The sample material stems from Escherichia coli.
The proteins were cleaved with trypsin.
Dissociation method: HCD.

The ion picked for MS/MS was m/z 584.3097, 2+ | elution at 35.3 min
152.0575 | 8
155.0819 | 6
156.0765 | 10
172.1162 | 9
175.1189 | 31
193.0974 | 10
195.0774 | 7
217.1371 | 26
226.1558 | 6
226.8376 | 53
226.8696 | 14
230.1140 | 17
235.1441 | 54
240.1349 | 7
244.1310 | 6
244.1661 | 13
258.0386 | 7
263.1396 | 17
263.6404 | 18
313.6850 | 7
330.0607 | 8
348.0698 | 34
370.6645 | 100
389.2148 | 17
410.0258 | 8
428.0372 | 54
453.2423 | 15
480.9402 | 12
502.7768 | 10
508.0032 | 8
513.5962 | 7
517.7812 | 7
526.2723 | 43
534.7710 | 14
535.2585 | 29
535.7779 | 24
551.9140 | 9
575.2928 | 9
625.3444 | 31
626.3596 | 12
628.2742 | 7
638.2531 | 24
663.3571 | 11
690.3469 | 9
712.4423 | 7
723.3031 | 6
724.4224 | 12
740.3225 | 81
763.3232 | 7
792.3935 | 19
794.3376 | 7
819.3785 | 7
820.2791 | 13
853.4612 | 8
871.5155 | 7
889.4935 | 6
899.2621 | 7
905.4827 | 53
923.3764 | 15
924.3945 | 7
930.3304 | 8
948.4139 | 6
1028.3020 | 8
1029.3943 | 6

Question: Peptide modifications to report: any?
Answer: No.

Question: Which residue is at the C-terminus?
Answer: K, that is, lysine.

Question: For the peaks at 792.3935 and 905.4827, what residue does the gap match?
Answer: Gap: 113.0892 | Match: leucine or isoleucine (L/I) | Residue mass: 113.0841

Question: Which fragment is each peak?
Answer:
mz,ion
535.26,y4
663.36,y5
792.39,y6
905.48,y7
453.24,y7++
502.78,y8++
263.14,b2
235.14,a2

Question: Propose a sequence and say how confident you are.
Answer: YVLEKMQEK
Probability correct: 99%

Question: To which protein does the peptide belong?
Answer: Phosphoglucosamine mutase (glmM, Q8X9L2), residues 310 to 318.

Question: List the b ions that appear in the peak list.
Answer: b2.

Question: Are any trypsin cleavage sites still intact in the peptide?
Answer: 1 left uncut: after K5.

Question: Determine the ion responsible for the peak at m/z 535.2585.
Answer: It is y4 at m/z 535.2585: the last 4 residues (MQEK), charge 1+.